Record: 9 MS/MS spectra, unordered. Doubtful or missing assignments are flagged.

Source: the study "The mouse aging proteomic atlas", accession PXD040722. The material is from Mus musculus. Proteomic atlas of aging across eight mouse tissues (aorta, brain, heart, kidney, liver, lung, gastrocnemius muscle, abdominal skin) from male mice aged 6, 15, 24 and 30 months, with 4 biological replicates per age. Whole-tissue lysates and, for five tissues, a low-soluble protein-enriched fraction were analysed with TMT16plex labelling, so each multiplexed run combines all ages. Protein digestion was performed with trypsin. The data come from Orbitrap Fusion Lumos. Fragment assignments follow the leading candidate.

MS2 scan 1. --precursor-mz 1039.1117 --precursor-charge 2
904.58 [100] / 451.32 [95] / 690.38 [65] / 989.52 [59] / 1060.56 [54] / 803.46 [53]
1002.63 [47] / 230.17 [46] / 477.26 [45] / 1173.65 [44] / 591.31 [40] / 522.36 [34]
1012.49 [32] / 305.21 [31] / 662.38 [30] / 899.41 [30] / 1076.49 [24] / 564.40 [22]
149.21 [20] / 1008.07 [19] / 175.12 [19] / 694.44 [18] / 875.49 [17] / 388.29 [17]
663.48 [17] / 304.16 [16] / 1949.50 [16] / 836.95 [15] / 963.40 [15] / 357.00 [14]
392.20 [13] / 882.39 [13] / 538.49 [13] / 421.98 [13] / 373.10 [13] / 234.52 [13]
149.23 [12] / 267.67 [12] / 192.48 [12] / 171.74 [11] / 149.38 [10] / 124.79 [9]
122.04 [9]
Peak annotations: 305.21 is tag ion | 451.32 is y1 | 477.26 is b2 | 522.36 is y2 | 591.31 is b3 | 662.38 is a4 | 690.38 is b4 | 694.44 is y4 | 803.46 is b5 | 904.58 is y6 | 989.52 is b7 | 1060.56 is b8 | 1173.65 is b9
Rank 1: [TMTpro]-GN[Deamidated]NVLADAIPITAAK[TMTpro]
ID confidence: strong, 95%
Precursor error: +0.6 ppm

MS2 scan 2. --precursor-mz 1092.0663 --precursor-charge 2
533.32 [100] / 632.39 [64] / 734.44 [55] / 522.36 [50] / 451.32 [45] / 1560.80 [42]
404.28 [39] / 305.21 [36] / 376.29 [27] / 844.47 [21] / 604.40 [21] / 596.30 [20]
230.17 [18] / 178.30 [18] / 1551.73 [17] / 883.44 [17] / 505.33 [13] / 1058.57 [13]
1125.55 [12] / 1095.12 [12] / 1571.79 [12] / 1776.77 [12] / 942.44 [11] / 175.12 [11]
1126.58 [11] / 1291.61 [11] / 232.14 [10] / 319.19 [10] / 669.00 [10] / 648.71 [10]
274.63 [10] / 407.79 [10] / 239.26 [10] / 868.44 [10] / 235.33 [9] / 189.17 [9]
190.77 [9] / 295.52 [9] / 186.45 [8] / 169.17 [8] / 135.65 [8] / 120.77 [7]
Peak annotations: 305.21 is tag ion | 376.29 is a1 | 404.28 is b1 | 451.32 is y1 | 505.33 is a2 | 522.36 is y2 | 533.32 is b2 | 604.40 is a3 | 632.39 is b3 | 734.44 is y4 | 844.47 is b5 | 883.44 is y5 | 1058.57 is b7 | 1125.55 is y7 | 1551.73 is y11
Rank 1: [+304.2071]-VEVPDVDLEC[+45.9877]PDAK[+304.2071]
ID confidence: strong, 90%

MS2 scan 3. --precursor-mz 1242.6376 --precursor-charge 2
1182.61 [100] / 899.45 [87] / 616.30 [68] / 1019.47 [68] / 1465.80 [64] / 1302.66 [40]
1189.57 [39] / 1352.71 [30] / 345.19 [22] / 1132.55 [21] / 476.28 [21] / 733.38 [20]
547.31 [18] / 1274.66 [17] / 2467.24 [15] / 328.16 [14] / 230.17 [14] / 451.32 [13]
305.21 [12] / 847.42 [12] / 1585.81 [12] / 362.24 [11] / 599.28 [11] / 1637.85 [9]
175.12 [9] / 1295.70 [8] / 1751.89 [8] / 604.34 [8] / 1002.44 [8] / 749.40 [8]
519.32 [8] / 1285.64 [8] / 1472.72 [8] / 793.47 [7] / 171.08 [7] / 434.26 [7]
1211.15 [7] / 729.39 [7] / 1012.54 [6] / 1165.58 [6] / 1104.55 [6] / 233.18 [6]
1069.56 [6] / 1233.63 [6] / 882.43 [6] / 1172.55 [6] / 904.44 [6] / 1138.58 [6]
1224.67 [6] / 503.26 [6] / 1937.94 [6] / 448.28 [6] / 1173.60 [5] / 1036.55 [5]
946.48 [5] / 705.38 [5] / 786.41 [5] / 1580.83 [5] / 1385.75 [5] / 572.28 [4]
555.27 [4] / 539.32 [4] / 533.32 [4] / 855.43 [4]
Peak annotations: 171.08 is int(P[Oxidation]G) | 175.12 is y1 | 305.21 is tag ion | 328.16 is y3-NH3 | 345.19 is y3 | 362.24 is b1 | 448.28 is a2 | 476.28 is b2 | 503.26 is y5 | 519.32 is a3 | 547.31 is b3 | 555.27 is int(P[Oxidation]GLP[Oxidation]GT) | 599.28 is y6-NH3 | 604.34 is b4 | 616.30 is y6 | 705.38 is a5 | 729.39 is y7 | 733.38 is b5 | 786.41 is y8 | 847.42 is b6 | 882.43 is y9-NH3 | 899.45 is y9 | 904.44 is b7 | 1002.44 is b8-NH3 | 1012.54 is y10 | 1019.47 is b8 | 1069.56 is y11 | 1104.55 is a9 | 1132.55 is b9 | 1165.58 is y12-NH3 | 1172.55 is b10-NH3 | 1182.61 is y12 | 1189.57 is b10 | 1233.63 is precursor-H2O^2 | 1274.66 is a11 | 1285.64 is b11-NH3 | 1295.70 is y13 | 1302.66 is b11 | 1352.71 is y14 | 1465.80 is y15 | 1472.72 is b13 | 1580.83 is y16 | 1585.81 is b14 | 1637.85 is y17 | 1751.89 is y18 | 1937.94 is y20
Rank 1: [TMTpro]-GNAGENGDIGLP[Oxidation]GLP[Oxidation]GLP[Oxidation]GTP[Oxidation]GR
ID confidence: moderate, 75%

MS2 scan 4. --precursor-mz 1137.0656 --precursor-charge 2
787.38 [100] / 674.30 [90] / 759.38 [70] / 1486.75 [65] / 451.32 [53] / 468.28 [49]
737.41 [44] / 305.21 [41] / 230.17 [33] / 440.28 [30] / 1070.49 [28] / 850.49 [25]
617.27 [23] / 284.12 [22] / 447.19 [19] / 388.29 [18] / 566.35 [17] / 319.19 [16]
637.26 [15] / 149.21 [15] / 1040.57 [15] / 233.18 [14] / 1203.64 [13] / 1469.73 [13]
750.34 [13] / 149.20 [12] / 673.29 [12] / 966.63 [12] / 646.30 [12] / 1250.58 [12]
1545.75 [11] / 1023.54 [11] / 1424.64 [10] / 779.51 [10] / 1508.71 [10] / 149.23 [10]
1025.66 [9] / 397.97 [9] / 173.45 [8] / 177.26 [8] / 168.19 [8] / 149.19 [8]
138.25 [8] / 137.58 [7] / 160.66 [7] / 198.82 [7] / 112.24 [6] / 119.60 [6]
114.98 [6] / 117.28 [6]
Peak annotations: 284.12 is int(PGE) | 305.21 is tag ion | 440.28 is a1 | 447.19 is int(PGEY) | 451.32 is y1 | 468.28 is b1 | 566.35 is y2 | 617.27 is b2 | 637.26 is int(PGEYW[+3.9949]) | 646.30 is a3 | 674.30 is b3 | 737.41 is y4 | 750.34 is int(PGEYW[+3.9949]L) | 759.38 is a4 | 787.38 is b4 | 850.49 is y5 | 1023.54 is y6-NH3 | 1040.57 is y6 | 1070.49 is b7 | 1203.64 is y7 | 1469.73 is y10-NH3 | 1486.75 is y10
Rank 1: [+304.2071]-YC[+45.9877]GLPGEYW[+3.9949]LGNDK[+304.2071]
ID confidence: weak, 40%

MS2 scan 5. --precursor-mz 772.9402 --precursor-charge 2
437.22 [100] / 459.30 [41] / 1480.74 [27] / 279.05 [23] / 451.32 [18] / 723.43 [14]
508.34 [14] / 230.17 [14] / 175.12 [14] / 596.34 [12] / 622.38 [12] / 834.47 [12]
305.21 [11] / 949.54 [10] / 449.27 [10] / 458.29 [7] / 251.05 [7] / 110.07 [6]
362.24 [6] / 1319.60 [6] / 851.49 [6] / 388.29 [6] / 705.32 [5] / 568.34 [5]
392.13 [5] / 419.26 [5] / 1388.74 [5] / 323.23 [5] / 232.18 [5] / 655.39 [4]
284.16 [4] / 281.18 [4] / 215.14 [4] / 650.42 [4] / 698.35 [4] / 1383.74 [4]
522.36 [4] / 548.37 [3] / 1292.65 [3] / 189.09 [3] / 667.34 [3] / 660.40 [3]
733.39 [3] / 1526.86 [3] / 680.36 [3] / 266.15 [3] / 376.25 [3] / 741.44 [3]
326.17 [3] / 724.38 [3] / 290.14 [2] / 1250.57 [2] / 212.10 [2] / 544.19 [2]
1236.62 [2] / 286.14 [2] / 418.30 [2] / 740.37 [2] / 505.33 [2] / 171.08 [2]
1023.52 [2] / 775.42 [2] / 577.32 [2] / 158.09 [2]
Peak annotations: 305.21 is tag ion | 362.24 is b1 | 449.27 is b2 | 451.32 is y1 | 505.33 is y2-NH3 | 522.36 is y2 | 568.34 is a3 | 596.34 is b3 | 650.42 is y3 | 834.47 is y4-H2O | 949.54 is y5 | 1023.52 is b6
Rank 1: [TMTpro]-GSFPW[Oxidation]QAK[TMTpro]
ID confidence: very weak, 25%
Other candidates: [TMTpro]-GSFP[Oxidation]WQAK[TMTpro] (very weak, 15%)

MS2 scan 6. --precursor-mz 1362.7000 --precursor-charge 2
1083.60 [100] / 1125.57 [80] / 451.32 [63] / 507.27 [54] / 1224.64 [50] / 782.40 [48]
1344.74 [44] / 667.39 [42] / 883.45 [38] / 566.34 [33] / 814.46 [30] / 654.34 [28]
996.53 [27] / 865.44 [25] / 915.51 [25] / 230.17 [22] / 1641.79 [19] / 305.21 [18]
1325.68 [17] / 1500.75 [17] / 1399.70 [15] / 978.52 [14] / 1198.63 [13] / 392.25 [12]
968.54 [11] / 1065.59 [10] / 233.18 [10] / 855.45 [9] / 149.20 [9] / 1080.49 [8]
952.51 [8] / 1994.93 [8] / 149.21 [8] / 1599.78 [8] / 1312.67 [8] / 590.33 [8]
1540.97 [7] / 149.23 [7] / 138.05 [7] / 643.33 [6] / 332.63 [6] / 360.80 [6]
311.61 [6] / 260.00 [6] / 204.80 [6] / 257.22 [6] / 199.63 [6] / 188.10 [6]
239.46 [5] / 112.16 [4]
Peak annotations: 305.21 is tag ion | 392.25 is b1 | 451.32 is y1 | 507.27 is b2 | 566.34 is y2 | 654.34 is b3 | 667.39 is y3 | 782.40 is b4 | 814.46 is y4 | 855.45 is a5 | 865.44 is b5-H2O | 883.45 is b5 | 915.51 is y5 | 968.54 is y6-H2O | 978.52 is b6-H2O | 996.53 is b6 | 1065.59 is y7-H2O | 1083.60 is y7 | 1125.57 is b7 | 1198.63 is y8 | 1224.64 is b8 | 1312.67 is y9 | 1325.68 is b9 | 1399.70 is y10 | 1500.75 is y11 | 1641.79 is b12
Rank 1: [TMTpro]-SDFQTLEVTSNDPATFTDK[TMTpro]
ID confidence: very strong, 99%
Precursor error: +2.5 ppm

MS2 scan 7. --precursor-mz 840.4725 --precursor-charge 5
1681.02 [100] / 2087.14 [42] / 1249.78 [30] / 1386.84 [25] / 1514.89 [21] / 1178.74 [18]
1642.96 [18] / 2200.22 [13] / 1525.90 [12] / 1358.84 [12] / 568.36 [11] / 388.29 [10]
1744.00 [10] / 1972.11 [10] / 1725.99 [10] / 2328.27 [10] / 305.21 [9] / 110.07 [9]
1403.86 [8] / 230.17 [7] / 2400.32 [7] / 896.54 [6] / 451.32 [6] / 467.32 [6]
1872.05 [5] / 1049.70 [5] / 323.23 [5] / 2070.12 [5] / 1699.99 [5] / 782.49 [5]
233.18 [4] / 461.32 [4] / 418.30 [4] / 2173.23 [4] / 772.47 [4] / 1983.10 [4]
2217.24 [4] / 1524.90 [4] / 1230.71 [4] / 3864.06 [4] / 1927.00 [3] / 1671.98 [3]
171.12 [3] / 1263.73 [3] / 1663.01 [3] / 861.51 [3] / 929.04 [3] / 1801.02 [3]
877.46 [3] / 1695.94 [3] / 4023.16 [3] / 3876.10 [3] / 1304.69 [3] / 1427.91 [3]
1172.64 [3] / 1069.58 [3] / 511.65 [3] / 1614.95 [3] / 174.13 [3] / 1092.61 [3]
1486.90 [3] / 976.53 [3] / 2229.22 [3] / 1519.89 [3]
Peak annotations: no ion series assigned
Rank 1: unidentified

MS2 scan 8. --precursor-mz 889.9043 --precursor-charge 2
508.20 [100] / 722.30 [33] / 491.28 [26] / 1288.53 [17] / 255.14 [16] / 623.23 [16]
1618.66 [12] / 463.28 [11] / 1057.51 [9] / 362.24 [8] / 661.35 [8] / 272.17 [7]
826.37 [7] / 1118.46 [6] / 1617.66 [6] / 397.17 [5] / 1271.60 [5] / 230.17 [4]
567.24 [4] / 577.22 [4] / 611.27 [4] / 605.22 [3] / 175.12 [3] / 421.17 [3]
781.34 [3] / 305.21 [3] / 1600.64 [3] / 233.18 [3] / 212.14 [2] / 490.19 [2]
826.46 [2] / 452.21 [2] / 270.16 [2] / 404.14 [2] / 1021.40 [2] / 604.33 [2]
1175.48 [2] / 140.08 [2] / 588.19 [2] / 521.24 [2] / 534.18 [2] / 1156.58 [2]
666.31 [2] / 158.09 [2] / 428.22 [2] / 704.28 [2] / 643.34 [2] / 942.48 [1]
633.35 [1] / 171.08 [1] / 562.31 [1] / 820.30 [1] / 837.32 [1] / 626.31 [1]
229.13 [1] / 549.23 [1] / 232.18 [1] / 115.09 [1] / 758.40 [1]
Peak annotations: 158.09 is y1-NH3 | 171.08 is int(P[+15.9949]G) | 175.12 is y1 | 255.14 is y2-NH3 | 272.17 is y2 | 305.21 is tag ion | 362.24 is b1 | 397.17 is int(EP[+15.9949]GP) | 404.14 is y3-NH3 | 421.17 is y3 | 452.21 is int(P[+15.9949]GPP[+15.9949]A) | 463.28 is a2 | 490.19 is y4-H2O | 491.28 is b2 | 508.20 is y4 | 567.24 is int(P[+15.9949]GPP[+15.9949]AD) | 604.33 is b3 | 605.22 is y5-H2O | 611.27 is int(PP[+15.9949]ADVD) | 623.23 is y5 | 633.35 is a4 | 643.34 is b4-H2O | 661.35 is b4 | 704.28 is y6-H2O | 722.30 is y6 | 758.40 is b5 | 820.30 is y7-NH3 | 837.32 is y7 | 942.48 is b7 | 1021.40 is y9 | 1057.51 is b8 | 1118.46 is y10 | 1156.58 is b9 | 1175.48 is y11 | 1271.60 is b10 | 1288.53 is y12
Rank 1: [+304.2071]-GEP[+15.9949]GPP[+15.9949]ADVDSC[+45.9877]PR
ID confidence: weak, 40%

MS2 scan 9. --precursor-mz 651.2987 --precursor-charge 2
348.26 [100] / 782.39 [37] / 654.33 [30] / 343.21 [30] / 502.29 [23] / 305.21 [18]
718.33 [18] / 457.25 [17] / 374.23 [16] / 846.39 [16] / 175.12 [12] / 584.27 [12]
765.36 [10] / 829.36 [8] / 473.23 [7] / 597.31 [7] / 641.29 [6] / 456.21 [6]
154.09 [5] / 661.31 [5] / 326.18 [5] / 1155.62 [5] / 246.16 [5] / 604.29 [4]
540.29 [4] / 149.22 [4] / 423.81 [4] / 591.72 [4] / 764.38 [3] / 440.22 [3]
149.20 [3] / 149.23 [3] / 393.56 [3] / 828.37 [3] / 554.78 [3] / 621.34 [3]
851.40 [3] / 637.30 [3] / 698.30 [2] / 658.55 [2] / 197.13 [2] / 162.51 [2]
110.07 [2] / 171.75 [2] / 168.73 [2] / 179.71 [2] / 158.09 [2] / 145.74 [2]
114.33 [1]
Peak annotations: 158.09 is y1-NH3 | 175.12 is y1 | 246.16 is y2 | 305.21 is tag ion | 326.18 is y3-NH3 | 343.21 is y3 | 440.22 is y4-NH3 | 456.21 is b1 | 457.25 is y4 | 540.29 is y5-CH4SO | 584.27 is b2 | 597.31 is y6-CH4SO | 604.29 is y5 | 641.29 is b3 | 654.33 is y7-CH4SO | 661.31 is y6 | 698.30 is b4 | 718.33 is y7 | 782.39 is y8-CH4SO | 829.36 is y8-NH3 | 846.39 is y8
Rank 1: [+304.2071]-C[+47.9847]QGGM[+15.9949]NPAR
ID confidence: weak, 40%